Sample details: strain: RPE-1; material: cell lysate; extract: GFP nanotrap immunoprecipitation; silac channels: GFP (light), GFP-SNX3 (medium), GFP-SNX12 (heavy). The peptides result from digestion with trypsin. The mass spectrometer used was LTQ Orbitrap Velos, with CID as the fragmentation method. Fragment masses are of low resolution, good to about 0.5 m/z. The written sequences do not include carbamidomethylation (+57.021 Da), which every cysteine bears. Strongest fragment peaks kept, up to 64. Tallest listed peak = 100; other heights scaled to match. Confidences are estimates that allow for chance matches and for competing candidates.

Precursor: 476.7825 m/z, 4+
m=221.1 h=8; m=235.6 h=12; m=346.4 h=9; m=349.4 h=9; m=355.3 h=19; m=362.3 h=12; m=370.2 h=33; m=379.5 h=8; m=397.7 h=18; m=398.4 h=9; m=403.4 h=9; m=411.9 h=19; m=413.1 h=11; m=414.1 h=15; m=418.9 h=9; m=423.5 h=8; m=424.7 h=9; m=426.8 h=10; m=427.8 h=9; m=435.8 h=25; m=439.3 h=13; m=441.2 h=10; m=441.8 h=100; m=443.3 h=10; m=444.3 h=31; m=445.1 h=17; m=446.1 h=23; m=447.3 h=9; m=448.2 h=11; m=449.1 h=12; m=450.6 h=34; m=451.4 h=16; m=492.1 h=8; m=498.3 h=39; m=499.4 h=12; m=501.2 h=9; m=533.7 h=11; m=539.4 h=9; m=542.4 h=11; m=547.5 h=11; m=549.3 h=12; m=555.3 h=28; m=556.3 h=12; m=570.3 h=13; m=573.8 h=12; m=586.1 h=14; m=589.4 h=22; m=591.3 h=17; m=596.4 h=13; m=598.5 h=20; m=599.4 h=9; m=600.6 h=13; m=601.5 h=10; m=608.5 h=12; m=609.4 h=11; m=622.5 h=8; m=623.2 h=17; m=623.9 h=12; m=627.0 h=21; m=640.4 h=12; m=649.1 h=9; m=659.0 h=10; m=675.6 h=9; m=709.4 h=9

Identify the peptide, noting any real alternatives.
#1 VR(+6.02)VHGPGIQSGTTNK(+4.03)PNK(+4.03) (0.99)

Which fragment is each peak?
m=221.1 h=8 unknown; m=235.6 h=12 unknown; m=346.4 h=9 unknown; m=349.4 h=9 unknown; m=355.3 h=19 unknown; m=362.3 h=12 y3; m=370.2 h=33 unknown; m=379.5 h=8 unknown; m=397.7 h=18 unknown; m=398.4 h=9 unknown; m=403.4 h=9 unknown; m=411.9 h=19 unknown; m=413.1 h=11 unknown; m=414.1 h=15 unknown; m=418.9 h=9 unknown; m=423.5 h=8 unknown; m=424.7 h=9 unknown; m=426.8 h=10 unknown; m=427.8 h=9 unknown; m=435.8 h=25 unknown; m=439.3 h=13 unknown; m=441.2 h=10 unknown; m=441.8 h=100 unknown; m=443.3 h=10 unknown; m=444.3 h=31 unknown; m=445.1 h=17 unknown; m=446.1 h=23 unknown; m=447.3 h=9 unknown; m=448.2 h=11 unknown; m=449.1 h=12 unknown; m=450.6 h=34 y13+++; m=451.4 h=16 unknown; m=492.1 h=8 unknown; m=498.3 h=39 b4; m=499.4 h=12 b4 isotope; m=501.2 h=9 unknown; m=533.7 h=11 unknown; m=539.4 h=9 unknown; m=542.4 h=11 unknown; m=547.5 h=11 unknown; m=549.3 h=12 unknown; m=555.3 h=28 b5; m=556.3 h=12 b5 isotope; m=570.3 h=13 unknown; m=573.8 h=12 unknown; m=586.1 h=14 unknown; m=589.4 h=22 unknown; m=591.3 h=17 unknown; m=596.4 h=13 unknown; m=598.5 h=20 y11++ or b12++; m=599.4 h=9 unknown; m=600.6 h=13 unknown; m=601.5 h=10 unknown; m=608.5 h=12 y5; m=609.4 h=11 unknown; m=622.5 h=8 unknown; m=623.2 h=17 unknown; m=623.9 h=12 unknown; m=627.0 h=21 y12++; m=640.4 h=12 unknown; m=649.1 h=9 b13++; m=659.0 h=10 unknown; m=675.6 h=9 y13++; m=709.4 h=9 y6 or b7

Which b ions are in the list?
b4, b5 and b13.

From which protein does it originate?
Filamin-A (FLNA, P21333), residues 1358 to 1375.

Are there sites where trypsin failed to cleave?
Zero.

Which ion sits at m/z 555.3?
The ion observed at m/z 555.3 is b5. It represents the first 5 residues (VRVHG), charge 1+.